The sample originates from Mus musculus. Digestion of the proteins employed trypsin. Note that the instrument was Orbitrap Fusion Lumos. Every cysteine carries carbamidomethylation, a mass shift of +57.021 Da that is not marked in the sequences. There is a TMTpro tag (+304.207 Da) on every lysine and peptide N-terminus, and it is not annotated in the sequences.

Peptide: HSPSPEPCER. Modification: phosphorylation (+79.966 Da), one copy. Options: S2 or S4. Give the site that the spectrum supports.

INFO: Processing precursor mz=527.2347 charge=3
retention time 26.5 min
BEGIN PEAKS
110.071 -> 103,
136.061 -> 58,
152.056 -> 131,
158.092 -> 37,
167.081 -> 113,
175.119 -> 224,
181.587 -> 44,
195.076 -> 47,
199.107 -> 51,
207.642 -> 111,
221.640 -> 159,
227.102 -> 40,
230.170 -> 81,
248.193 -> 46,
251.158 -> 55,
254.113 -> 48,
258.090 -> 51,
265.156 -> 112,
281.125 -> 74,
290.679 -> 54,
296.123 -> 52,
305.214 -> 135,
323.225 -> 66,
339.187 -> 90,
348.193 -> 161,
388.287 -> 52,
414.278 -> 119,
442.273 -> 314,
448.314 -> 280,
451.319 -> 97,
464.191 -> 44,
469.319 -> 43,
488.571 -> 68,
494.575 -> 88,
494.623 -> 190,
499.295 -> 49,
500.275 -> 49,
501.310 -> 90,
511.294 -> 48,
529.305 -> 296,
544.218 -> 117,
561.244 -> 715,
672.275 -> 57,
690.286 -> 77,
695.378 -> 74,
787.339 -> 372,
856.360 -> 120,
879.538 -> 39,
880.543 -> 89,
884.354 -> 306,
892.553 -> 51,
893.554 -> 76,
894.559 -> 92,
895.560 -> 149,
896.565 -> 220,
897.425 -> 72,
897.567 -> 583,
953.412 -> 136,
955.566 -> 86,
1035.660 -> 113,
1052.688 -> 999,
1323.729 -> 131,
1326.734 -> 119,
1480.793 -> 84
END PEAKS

The modification is located at S4, i.e. HSPS[Phospho]PEPCER. Ion evidence (b2++ at 265.156 and b2 at 529.305) fits S4, not S2.

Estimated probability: 0.99
Matched peaks: [(175.119, "y1"), (464.191, "y3"), (561.244, "y4"), (281.125, "y4++"), (690.286, "y5"), (787.339, "y6"), (442.273, "b1"), (221.640, "b1++"), (529.305, "b2"), (265.156, "b2++"), (158.092, "y1-NH3"), (544.218, "y4-NH3"), (672.275, "y5-H2O"), (856.360, "y7-H3PO4"), (953.412, "y8-H3PO4"), (511.294, "b2-H2O"), (695.378, "b4-H3PO4"), (348.193, "b4-H3PO4++"), (414.278, "a1"), (501.310, "a2"), (494.575, "parent-H3PO4+++"), (110.071, "imm(H)"), (305.214, "cleaved tag")]